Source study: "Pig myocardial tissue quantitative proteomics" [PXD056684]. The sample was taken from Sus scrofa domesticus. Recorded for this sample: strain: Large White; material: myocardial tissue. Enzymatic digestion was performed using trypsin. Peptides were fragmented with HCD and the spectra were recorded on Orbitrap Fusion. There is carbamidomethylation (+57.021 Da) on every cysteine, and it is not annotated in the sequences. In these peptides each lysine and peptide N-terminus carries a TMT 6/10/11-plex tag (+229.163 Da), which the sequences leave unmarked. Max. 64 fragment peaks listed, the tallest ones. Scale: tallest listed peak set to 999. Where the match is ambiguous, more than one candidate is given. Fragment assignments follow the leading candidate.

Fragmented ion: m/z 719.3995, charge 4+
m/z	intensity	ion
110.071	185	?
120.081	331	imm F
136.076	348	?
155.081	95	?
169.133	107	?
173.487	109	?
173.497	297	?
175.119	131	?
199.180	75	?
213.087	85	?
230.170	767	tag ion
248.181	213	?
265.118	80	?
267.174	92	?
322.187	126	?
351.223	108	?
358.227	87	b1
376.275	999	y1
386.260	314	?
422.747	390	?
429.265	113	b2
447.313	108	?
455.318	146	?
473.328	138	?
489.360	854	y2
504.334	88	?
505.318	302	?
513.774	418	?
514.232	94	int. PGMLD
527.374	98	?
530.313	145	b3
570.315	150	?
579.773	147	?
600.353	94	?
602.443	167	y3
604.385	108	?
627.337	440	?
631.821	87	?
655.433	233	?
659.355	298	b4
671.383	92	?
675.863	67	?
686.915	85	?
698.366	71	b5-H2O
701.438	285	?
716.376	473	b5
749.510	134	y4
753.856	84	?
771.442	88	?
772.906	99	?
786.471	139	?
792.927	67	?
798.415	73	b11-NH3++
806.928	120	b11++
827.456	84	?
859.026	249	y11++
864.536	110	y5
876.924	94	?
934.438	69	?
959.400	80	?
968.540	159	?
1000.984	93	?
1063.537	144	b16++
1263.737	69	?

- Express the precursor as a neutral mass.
  2873.569 Da, found by subtracting 1.00728 from the m/z and multiplying the difference by 4.

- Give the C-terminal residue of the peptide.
  The residue is lysine (K).

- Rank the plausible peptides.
  QATEGPCNAPKPGMLDFILK
Confidence in the match: 99%

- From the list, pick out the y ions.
  y1, y2, y3, y4, y5 and y11.

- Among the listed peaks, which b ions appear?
  b1, b2, b3, b4, b5, b11 and b16.

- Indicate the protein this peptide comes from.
  ACB domain-containing protein (A0A8D1CW86), residues 94 to 113 (other genes whose proteins hold it: 15).